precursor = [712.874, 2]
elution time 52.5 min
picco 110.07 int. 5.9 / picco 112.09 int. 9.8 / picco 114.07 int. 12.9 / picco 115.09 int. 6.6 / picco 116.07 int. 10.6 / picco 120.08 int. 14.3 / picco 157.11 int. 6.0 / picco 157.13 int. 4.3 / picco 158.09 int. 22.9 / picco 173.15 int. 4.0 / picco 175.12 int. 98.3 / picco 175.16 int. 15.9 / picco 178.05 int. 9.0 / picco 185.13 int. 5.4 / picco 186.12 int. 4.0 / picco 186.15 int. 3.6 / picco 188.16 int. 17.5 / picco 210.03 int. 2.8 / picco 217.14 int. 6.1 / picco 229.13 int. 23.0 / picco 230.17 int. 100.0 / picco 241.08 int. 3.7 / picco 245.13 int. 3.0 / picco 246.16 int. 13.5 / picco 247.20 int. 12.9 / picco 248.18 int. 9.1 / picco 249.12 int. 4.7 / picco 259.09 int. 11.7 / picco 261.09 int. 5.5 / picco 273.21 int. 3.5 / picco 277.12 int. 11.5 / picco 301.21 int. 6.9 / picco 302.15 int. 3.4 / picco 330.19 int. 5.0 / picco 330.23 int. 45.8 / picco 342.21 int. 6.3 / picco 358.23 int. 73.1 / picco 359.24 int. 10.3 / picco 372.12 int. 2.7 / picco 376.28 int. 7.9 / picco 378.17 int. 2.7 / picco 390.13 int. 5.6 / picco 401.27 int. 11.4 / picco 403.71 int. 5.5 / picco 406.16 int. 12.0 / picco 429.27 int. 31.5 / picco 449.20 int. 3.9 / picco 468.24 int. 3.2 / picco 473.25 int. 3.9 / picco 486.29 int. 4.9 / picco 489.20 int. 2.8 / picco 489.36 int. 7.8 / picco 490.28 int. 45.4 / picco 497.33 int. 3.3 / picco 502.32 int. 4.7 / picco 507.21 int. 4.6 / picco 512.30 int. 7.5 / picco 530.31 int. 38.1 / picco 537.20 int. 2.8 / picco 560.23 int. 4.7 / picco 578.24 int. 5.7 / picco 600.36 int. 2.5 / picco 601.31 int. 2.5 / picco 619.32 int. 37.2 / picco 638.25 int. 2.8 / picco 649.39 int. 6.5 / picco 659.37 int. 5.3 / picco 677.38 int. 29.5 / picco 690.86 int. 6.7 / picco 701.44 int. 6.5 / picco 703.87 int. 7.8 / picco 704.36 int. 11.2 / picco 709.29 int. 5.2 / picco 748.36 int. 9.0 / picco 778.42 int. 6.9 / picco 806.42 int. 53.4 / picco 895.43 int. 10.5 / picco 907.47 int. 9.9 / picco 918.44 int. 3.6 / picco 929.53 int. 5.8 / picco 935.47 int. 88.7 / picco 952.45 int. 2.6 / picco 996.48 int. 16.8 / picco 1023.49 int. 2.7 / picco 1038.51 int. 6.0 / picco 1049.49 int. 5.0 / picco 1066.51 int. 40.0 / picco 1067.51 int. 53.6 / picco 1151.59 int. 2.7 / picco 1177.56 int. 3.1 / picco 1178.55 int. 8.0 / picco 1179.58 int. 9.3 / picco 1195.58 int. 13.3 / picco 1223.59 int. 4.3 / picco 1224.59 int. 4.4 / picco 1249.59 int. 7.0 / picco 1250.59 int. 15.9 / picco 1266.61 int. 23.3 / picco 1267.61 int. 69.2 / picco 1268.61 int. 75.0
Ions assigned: 230.17 is whole tag; 175.12 is y1; 935.47 is b6; 358.23 is b1; 1067.51 is y9; 806.42 is b5; 330.23 is a1; 490.28 is y4; 1066.51 is b7; 530.31 is b3; 619.32 is y5; 429.27 is b2; 677.38 is b4; 229.13 is y2-NH3; 158.09 is y1-NH3; 996.48 is y8; 120.08 is imm F; 246.16 is y2; 406.16 is int. FEE; 259.09 is int. EE; 277.12 is int. FE; 401.27 is a2; 704.36 is parent-NH3²⁺; 895.43 is y7; 359.24 is y3; 907.47 is a6; 112.09 is imm R-NH3; 1179.58 is b8; 748.36 is y6; 703.87 is parent-H2O²⁺; 512.30 is b3-H2O; 778.42 is a5; 649.39 is a4; 342.21 is y3-NH3; 217.14 is int. MI-CO; 1038.51 is a7; 157.11 is y1-H2O; 390.13 is int. EEM; 261.09 is int. EM; 185.13 is int. IA; 659.37 is b4-H2O; 502.32 is a3; 249.12 is int. TF; 507.21 is int. TFEE; 157.13 is int. IA-CO; 449.20 is int. ATFE; 473.25 is y4-NH3; 241.08 is int. EE-H2O; 918.44 is b6-NH3; 245.13 is int. MI; 537.20 is int. FEEM; 378.17 is int. TFE; 372.12 is int. EEM-H2O; 601.31 is y5-H2O
Best candidate: [TMT6plex]-QATFEEMIAR
How sure: 0.99
Mods: a TMT 6/10/11-plex tag on the N-terminus
Formula: C59[13C]4H102N15[15N]O19S
Theoretical neutral mass: 1423.7332 Da
Explained intensity: 70%
Backbone bonds with an ion: 9 of 9
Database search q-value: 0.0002
Neutral mass: 1423.733 Da
Residues whose order the peaks leave open: none

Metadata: Digestion of the proteins employed trypsin.